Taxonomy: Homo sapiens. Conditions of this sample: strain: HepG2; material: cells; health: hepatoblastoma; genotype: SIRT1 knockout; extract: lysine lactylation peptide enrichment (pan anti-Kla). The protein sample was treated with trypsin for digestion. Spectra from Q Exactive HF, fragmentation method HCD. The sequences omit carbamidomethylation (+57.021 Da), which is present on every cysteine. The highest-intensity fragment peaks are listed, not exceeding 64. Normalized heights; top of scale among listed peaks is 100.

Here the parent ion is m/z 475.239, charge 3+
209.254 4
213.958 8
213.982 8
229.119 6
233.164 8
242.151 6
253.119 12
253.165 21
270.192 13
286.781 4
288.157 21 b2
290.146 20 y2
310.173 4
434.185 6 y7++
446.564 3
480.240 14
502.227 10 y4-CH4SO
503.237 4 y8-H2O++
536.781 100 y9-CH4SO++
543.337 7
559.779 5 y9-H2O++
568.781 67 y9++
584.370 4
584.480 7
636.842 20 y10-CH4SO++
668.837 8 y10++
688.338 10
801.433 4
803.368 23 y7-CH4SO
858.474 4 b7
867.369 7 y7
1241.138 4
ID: SK[Lactyl]LRPGFM[Oxidation]EDR
Assignment confidence: fairly confident
Share of listed intensity explained: 67%
From protein: DBIRD complex subunit ZNF326 (ZNF326, Q5BKZ1)
Residues: 139-149
Taxon: Homo sapiens